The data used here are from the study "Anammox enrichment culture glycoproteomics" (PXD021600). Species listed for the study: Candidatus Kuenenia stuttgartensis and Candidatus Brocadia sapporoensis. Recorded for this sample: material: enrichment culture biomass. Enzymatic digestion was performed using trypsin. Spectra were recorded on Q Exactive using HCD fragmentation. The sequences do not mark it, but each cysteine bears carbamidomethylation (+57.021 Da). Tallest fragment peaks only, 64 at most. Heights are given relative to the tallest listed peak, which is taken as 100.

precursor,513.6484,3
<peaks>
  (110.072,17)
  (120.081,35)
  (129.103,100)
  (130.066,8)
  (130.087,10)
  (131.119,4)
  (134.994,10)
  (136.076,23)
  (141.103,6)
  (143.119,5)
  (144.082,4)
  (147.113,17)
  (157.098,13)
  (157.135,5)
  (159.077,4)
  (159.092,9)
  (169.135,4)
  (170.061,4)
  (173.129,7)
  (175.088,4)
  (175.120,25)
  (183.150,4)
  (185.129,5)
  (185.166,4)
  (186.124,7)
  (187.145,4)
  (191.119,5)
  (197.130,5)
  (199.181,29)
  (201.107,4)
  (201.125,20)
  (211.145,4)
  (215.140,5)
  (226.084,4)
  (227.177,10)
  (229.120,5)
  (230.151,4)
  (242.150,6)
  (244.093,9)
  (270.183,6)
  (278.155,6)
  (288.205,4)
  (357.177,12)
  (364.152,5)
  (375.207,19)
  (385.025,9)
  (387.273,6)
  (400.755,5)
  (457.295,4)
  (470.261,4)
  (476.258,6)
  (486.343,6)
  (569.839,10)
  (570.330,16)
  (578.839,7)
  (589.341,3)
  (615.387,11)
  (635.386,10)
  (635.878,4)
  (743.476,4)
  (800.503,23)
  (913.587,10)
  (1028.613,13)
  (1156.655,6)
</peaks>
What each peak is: 129.103 a2; 157.098 b2; 175.120 y1; 186.124 int. GK; 199.181 int. II-CO; 201.125 int. DI-CO; 227.177 int. II; 229.120 int. DI; 242.150 int. IQ; 244.093 int. QD; 270.183 b3; 288.205 y2; 357.177 int. IQD; 387.273 y3; 400.755 y7²⁺; 457.295 y8²⁺; 470.261 int. IIQD; 486.343 y4; 569.839 y10-H2O²⁺; 570.330 y10-NH3²⁺; 578.839 y10²⁺; 615.387 y5; 635.386 y11²⁺; 743.476 y6; 800.503 y7; 913.587 y8; 1028.613 y9
Rank 1: GVIIQDIGKEVVLR - high
Molecular formula: C69H123N19O20 | Calculated mass: 1537.9192 Da | Intensity explained: 57% | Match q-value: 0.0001 | Order not fixed by the main ion series: G1-V2